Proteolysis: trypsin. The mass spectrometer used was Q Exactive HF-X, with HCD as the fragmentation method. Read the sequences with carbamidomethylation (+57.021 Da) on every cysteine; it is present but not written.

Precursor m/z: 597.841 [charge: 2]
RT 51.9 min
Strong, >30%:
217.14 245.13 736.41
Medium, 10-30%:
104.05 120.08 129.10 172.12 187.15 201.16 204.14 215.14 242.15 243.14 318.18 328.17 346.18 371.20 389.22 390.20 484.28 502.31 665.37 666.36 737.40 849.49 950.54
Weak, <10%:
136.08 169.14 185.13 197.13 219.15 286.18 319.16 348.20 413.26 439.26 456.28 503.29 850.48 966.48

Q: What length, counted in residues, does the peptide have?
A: 11 residues long.

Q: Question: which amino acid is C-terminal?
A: K, lysine.

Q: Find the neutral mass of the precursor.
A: Multiplying (m/z − 1.00728) by 2 gives a neutral mass of 1193.667 Da.

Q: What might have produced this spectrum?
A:
  MLTIAYIANGK - firm, 99%

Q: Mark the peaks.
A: 104.05 = immonium M, 129.10 = y1-18, 136.08 = immonium Y, 185.13 = internal IA, 187.15 = internal LT-28, 197.13 = internal LT-18, 204.14 = y2, 215.14 = internal LT, 217.14 = a2, 245.13 = b2, 286.18 = internal TIA, 318.18 = y3, 328.17 = b3-18, 346.18 = b3, 348.20 = internal IAY, 389.22 = y4, 502.31 = y5, 665.37 = y6, 736.41 = y7, 849.49 = y8, 950.54 = y9

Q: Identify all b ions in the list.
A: b2 and b3.

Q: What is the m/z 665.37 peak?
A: The ion at m/z 665.37 is y6, corresponding to the last 6 residues (YIANGK), charge 1+.

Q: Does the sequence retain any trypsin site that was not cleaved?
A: No missed sites.